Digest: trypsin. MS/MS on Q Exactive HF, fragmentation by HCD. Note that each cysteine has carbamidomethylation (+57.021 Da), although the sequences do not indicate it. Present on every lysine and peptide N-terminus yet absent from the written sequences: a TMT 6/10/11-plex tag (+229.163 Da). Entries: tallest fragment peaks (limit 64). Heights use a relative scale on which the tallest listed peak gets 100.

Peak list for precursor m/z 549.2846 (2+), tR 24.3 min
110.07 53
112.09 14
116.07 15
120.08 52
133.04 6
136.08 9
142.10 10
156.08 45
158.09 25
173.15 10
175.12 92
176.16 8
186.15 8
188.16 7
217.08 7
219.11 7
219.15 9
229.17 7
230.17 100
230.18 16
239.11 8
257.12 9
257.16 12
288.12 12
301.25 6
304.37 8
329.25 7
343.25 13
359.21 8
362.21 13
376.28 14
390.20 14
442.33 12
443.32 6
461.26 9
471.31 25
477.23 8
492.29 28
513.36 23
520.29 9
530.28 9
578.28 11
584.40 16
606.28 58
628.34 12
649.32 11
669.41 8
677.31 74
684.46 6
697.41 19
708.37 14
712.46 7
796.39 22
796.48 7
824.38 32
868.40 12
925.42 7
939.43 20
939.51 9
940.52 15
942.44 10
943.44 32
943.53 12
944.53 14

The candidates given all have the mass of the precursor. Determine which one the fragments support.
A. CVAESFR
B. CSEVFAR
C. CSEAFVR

Candidate C. b and y ions matched in the spectrum: 3 for A, 6 for B and 8 for C.

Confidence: almost certain, 99%
Fragment assignments: 112.09 -> imm(R-NH3) | 120.08 -> imm(F) | 133.04 -> imm(C(cam)) | 158.09 -> y1-NH3 | 175.12 -> y1 | 230.17 -> cleaved tag | 257.16 -> y2-NH3 | 288.12 -> int(SEA) | 362.21 -> a1 | 390.20 -> b1 | 477.23 -> b2 | 492.29 -> y4 | 578.28 -> a3 | 606.28 -> b3 | 649.32 -> a4 | 677.31 -> b4 | 708.37 -> y6 | 796.39 -> a5 | 824.38 -> b5